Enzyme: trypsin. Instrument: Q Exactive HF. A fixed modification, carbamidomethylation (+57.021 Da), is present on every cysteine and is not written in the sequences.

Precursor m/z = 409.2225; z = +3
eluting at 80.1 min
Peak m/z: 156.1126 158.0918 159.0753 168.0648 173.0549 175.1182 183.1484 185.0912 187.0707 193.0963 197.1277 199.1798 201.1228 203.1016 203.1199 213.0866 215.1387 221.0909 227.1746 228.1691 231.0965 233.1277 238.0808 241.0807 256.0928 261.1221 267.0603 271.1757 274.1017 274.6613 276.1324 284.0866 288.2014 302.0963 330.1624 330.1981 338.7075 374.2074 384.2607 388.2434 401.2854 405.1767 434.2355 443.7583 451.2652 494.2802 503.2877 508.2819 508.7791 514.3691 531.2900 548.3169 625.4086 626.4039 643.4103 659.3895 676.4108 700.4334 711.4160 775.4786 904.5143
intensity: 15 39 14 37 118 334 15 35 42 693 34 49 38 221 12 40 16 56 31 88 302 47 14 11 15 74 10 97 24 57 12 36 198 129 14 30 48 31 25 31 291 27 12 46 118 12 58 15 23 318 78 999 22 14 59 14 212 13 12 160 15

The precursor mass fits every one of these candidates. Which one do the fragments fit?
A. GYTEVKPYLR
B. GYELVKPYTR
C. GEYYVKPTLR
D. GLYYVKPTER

GYTEVKPYLR, option A. Count of matched b and y ions: 12 for A, 3 for B, 3 for C and 1 for D.

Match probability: 99%
Interpreted peaks: 158.09 is y1-NH3 | 175.12 is y1 | 193.10 is a2 | 203.10 is int TE-CO | 213.09 is int TE-H2O | 221.09 is b2 | 228.17 is int VK | 231.10 is int TE | 233.13 is int PY-CO | 261.12 is int PY | 271.18 is y2-NH3 | 274.66 is y4(2+) | 288.20 is y2 | 330.16 is int TEV | 330.20 is y5-NH3(2+) | 338.71 is y5(2+) | 374.21 is int PYL | 388.24 is y6(2+) | 434.24 is y3-NH3 | 443.76 is y7-H2O(2+) | 451.27 is y3 | 494.28 is y8-H2O(2+) | 503.29 is y8(2+) | 531.29 is y4-NH3 | 548.32 is y4 | 659.39 is y5-NH3 | 676.41 is y5 | 775.48 is y6 | 904.51 is y7